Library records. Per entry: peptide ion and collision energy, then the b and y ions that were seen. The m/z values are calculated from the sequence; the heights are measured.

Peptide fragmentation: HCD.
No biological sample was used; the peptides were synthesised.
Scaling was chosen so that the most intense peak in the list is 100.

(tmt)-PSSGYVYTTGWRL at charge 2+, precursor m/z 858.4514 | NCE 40
132.102 : 2 (y1+), 288.203 : 14 (y2+), 327.223 : 3 (b1+), 414.255 : 26 (b2+), 474.282 : 5 (y3+), 501.287 : 16 (b3+), 531.304 : 12 (y4+), 558.308 : 45 (b4+),
632.352 : 12 (y5+), 721.372 : 100 (b5+), 733.399 : 7 (y6+), 792.904 : 4 (b12++), 820.440 : 75 (b6+), 896.462 : 8 (y7+), 983.504 : 26 (b7+), 995.531 : 6 (y8+),
1084.551 : 9 (b8+), 1158.594 : 3 (y9+), 1185.599 : 4 (b9+), 1215.616 : 6 (y10+), 1242.620 : 7 (b10+), 1302.648 : 7 (y11+), 1389.680 : 8 (y12+), 1428.700 : 9 (b11+)

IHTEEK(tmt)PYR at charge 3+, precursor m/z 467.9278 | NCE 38
175.119 : 28 (y1+), 251.150 : 50 (b2+), 396.750 : 21 (y4++), 435.235 : 8 (y3+), 461.271 : 17 (y5++), 525.793 : 26 (y6++), 576.317 : 100 (y7++), 644.846 : 6 (y8++)

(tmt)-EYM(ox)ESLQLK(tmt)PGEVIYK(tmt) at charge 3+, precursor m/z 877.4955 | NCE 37
359.213 : 34 (b1+), 376.276 : 32 (y1+), 517.808 : 2 (y7++), 522.276 : 17 (b2+), 539.339 : 40 (y2+), 652.423 : 23 (y3+), 669.312 : 3 (b3+), 696.437 : 19 (y8++),
751.492 : 15 (y4+), 798.939 : 21 (b9++), 817.008 : 7 (y10++), 873.550 : 6 (y11++), 880.534 : 6 (y5+), 885.386 : 5 (b5+), 917.066 : 8 (y12++), 937.556 : 10 (y6+),
940.497 : 5 (b12++), 981.587 : 6 (y13++), 990.032 : 2 (b13++), 998.470 : 4 (b6+), 1034.608 : 100 (y7+), 1046.574 : 2 (b14++), 1126.529 : 6 (b7+), 1128.105 : 2 (b15++),
1239.613 : 4 (b8+), 1391.866 : 5 (y8+), 1504.950 : 2 (y9+), 1596.871 : 2 (b9+)

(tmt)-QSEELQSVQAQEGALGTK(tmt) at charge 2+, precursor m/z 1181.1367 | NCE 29
358.229 : 42 (b1+), 376.276 : 52 (y1+), 445.261 : 16 (b2+), 477.323 : 24 (y2+), 534.345 : 100 (y3+), 574.303 : 37 (b3+), 647.429 : 50 (y4+), 703.346 : 77 (b4+),
718.466 : 18 (y5+), 775.488 : 85 (y6+), 816.430 : 66 (b5+), 904.530 : 50 (y7+), 944.489 : 100 (b6+), 1031.521 : 60 (b7+), 1032.589 : 48 (y8+), 1103.626 : 74 (y9+),
1130.589 : 56 (b8+), 1231.684 : 84 (y10+), 1258.648 : 68 (b9+), 1329.685 : 44 (b10+), 1330.753 : 42 (y11+), 1417.785 : 71 (y12+), 1457.743 : 26 (b11+), 1545.843 : 34 (y13+),
1586.786 : 32 (b12+), 1643.807 : 10 (b13+), 1658.927 : 21 (y14+), 1714.844 : 23 (b14+), 1787.970 : 13 (y15+), 1827.929 : 23 (b15+), 1884.950 : 6 (b16+), 1917.013 : 5 (y16+),
1985.998 : 6 (b17+)

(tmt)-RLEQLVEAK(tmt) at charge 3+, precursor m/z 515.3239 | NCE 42
193.639 : 13 (b1++), 224.160 : 2 (y2++), 250.181 : 3 (b2++), 314.703 : 53 (b3++), 376.276 : 63 (y1+), 378.732 : 85 (b4++), 386.271 : 9 (b1+), 435.274 : 49 (b5++),
447.313 : 88 (y2+), 484.808 : 25 (b6++), 499.355 : 2 (b2+), 549.329 : 26 (b7++), 576.355 : 100 (y3+), 584.848 : 5 (b8++), 628.398 : 31 (b3+), 675.424 : 41 (y4+),
756.457 : 31 (b4+), 788.508 : 9 (y5+), 869.541 : 17 (b5+), 916.567 : 2 (y6+), 968.609 : 5 (b6+), 1097.652 : 9 (b7+), 1158.693 : 2 (y8+), 1168.689 : 2 (b8+)

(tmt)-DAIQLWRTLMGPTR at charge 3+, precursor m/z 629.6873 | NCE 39
175.119 : 100 (y1+), 276.167 : 3 (y2+), 345.197 : 41 (b1+), 373.219 : 11 (y3+), 416.234 : 43 (b2+), 430.241 : 45 (y4+), 466.261 : 5 (y8++), 529.318 : 70 (b3+),
556.824 : 32 (b7++), 559.300 : 10 (y9++), 561.281 : 45 (y5+), 607.348 : 18 (b8++), 615.842 : 9 (y10++), 657.377 : 90 (b4+), 663.890 : 39 (b9++), 674.365 : 29 (y6+),
679.872 : 10 (y11++), 729.410 : 43 (b10++), 736.414 : 12 (y12++), 757.921 : 98 (b11++), 770.461 : 60 (b5+), 771.932 : 75 (y13++), 775.413 : 61 (y7+), 806.448 : 7 (b12++),
856.971 : 29 (b13++), 956.540 : 9 (b6+)

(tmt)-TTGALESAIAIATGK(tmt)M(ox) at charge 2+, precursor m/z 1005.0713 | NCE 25
331.218 : 23 (b1+), 432.266 : 13 (b2+), 489.287 : 5 (b3+), 523.311 : 7 (y2+), 560.324 : 25 (b4+), 580.333 : 24 (y3+), 673.408 : 24 (b5+), 681.380 : 32 (y4+),
752.417 : 67 (y5+), 802.451 : 43 (b6+), 865.501 : 27 (y6+), 889.483 : 18 (b7+), 922.548 : 100 (b15++), 936.539 : 48 (y7+), 960.520 : 32 (b8+), 1049.623 : 18 (y8+),
1073.604 : 45 (b9+), 1120.660 : 11 (y9+), 1144.641 : 26 (b10+), 1207.692 : 19 (y10+), 1257.725 : 25 (b11+), 1328.762 : 12 (b12+), 1336.734 : 10 (y11+), 1429.810 : 11 (b13+)

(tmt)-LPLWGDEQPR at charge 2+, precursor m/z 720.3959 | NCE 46
175.119 : 45 (y1+), 272.172 : 73 (y2+), 343.254 : 100 (b1+), 400.230 : 38 (y3+), 440.307 : 19 (b2+), 529.273 : 97 (y4+), 553.391 : 35 (b3+), 644.300 : 8 (y5+),
701.321 : 20 (y6+), 739.470 : 4 (b4+), 796.492 : 3 (b5+), 887.401 : 24 (y7+), 911.519 : 16 (b6+), 1000.485 : 11 (y8+), 1040.561 : 2 (b7+), 1097.537 : 45 (y9+)

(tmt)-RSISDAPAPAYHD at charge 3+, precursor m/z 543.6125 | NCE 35
134.045 : 1 (y1+), 237.155 : 1 (b2++), 271.104 : 61 (y2+), 301.632 : 3 (y5++), 385.677 : 1 (y7++), 394.727 : 79 (b5++), 430.245 : 21 (b6++), 434.167 : 8 (y3+),
478.772 : 21 (b7++), 505.204 : 2 (y4+), 514.290 : 74 (b8++), 562.817 : 30 (b9++), 598.335 : 100 (b10++), 602.257 : 16 (y5+), 673.294 : 3 (y6+), 673.419 : 1 (b4+),
679.867 : 25 (b11++), 770.347 : 5 (y7+), 788.446 : 15 (b5+), 841.384 : 3 (y8+), 859.484 : 10 (b6+), 1027.573 : 16 (b8+), 1195.663 : 8 (b10+)

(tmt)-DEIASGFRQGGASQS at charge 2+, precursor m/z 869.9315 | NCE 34
234.108 : 7 (y2+), 345.197 : 95 (b1+), 474.240 : 100 (b2+), 506.221 : 3 (y6+), 553.296 : 24 (b8++), 587.324 : 53 (b3+), 634.279 : 5 (y7+), 645.836 : 4 (b10++),
658.361 : 44 (b4+), 674.346 : 8 (b11++), 709.865 : 9 (b12++), 745.393 : 23 (b5+), 753.381 : 19 (b13++), 790.380 : 9 (y8+), 802.414 : 25 (b6+), 817.410 : 41 (b14++),
937.449 : 3 (y9+), 949.483 : 18 (b7+), 994.470 : 18 (y10+), 1081.502 : 26 (y11+), 1105.584 : 5 (b8+), 1152.539 : 37 (y12+), 1265.623 : 27 (y13+), 1394.666 : 29 (y14+)

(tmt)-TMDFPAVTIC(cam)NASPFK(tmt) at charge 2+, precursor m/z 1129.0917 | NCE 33
331.218 : 16 (b1+), 376.276 : 23 (y1+), 462.258 : 14 (b2+), 577.285 : 100 (b3+), 620.397 : 53 (y3+), 707.429 : 23 (y4+), 724.354 : 32 (b4+), 778.466 : 8 (y5+),
821.406 : 6 (b5+), 892.444 : 10 (b6+), 991.512 : 22 (b7+), 1052.540 : 20 (y7+), 1092.560 : 14 (b8+), 1165.624 : 10 (y8+), 1266.671 : 17 (y9+), 1365.740 : 11 (y10+),
1533.830 : 13 (y12+), 1637.786 : 7 (b13+), 1680.898 : 9 (y13+)

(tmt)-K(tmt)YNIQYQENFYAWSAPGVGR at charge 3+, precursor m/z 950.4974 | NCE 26
232.140 : 20 (y2+), 485.283 : 100 (y5+), 489.313 : 20 (b4++), 553.342 : 80 (b5++), 556.320 : 40 (y6+), 634.874 : 60 (b6++), 643.352 : 60 (y7+), 698.903 : 60 (b7++),
763.424 : 80 (b8++), 820.446 : 80 (b9++), 829.432 : 60 (y8+), 893.980 : 100 (b10++), 900.469 : 60 (y9+), 975.512 : 60 (b11++), 1011.030 : 40 (b12++), 1063.532 : 40 (y10+)

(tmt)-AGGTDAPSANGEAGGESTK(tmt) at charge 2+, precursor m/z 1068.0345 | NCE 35
301.207 : 14 (b1+), 358.229 : 7 (b2+), 376.276 : 16 (y1+), 415.250 : 5 (b3+), 477.323 : 11 (y2+), 516.298 : 7 (b4+), 564.355 : 21 (y3+), 631.325 : 100 (b5+),
693.398 : 5 (y4+), 702.362 : 32 (b6+), 717.357 : 4 (y13++), 750.419 : 7 (y5+), 799.415 : 4 (b7+), 807.441 : 19 (y6+), 878.478 : 23 (y7+), 886.447 : 7 (b8+),
957.484 : 7 (b9+), 1007.521 : 4 (y8+), 1064.542 : 16 (y9+), 1071.527 : 9 (b10+), 1128.548 : 4 (b11+), 1178.585 : 12 (y10+), 1249.622 : 7 (y11+), 1257.591 : 12 (b12+),
1328.628 : 5 (b13+), 1336.654 : 5 (y12+), 1385.649 : 4 (b14+), 1433.707 : 33 (y13+), 1442.671 : 2 (b15+), 1504.744 : 32 (y14+), 1571.714 : 4 (b16+), 1619.771 : 4 (y15+),
1658.745 : 2 (b17+), 1777.840 : 4 (y17+), 1834.862 : 4 (y18+)